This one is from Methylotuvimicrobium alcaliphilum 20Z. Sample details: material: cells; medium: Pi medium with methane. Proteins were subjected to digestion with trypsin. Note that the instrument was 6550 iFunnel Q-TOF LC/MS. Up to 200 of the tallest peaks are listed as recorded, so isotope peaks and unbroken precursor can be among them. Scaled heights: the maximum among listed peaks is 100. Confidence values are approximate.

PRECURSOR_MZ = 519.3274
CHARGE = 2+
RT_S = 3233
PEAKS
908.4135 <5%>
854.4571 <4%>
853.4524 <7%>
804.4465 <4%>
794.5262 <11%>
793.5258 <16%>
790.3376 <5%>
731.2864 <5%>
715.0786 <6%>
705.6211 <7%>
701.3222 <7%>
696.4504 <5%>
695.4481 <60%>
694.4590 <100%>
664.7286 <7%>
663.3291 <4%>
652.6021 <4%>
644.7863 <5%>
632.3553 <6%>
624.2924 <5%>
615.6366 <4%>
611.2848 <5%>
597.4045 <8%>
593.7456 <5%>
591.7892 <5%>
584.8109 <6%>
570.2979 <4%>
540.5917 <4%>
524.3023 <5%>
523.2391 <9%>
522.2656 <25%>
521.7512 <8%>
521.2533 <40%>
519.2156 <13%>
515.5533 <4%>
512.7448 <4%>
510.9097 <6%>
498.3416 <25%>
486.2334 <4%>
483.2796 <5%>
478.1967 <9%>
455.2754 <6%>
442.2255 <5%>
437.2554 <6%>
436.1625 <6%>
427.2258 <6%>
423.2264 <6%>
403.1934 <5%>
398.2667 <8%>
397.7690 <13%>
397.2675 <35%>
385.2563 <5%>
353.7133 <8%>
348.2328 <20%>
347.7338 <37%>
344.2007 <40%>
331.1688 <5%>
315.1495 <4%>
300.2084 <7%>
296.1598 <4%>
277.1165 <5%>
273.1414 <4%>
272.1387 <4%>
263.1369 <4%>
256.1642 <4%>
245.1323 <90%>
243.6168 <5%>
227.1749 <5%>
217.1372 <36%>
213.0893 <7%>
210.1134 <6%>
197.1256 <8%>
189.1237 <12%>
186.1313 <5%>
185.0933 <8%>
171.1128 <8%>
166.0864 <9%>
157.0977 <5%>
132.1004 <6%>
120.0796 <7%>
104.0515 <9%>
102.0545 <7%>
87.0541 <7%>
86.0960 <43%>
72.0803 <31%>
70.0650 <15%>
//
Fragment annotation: 385.26 [y3 +PLR] | 498.34 [y4 +L] | 597.40 [y5 +V] | 694.46 [y6 +P] | 347.73 [y6^2] | 793.53 [y7 +V] | 397.27 [y7^2] | 245.13 [b2 +MI] | 344.20 [b3 +V] | 217.14 [a2] | 70.07 [immonium P] | 72.08 [immonium V] | 86.10 [immonium L/I] | 104.05 [immonium M] | 348.23 [y6^2 M+1] | 397.77 [y7^2 M+1] | 398.27 [y7^2 M+2] | 794.53 [y7 M+1]
Rank 1: MIVPVLPLR [confident]
PTMs: none; Calculated monoisotopic mass: 1036.6467 Da; From protein: Lon protease (lon, G4T2I4); Stretches of unproven order: M1-I2, P7-R9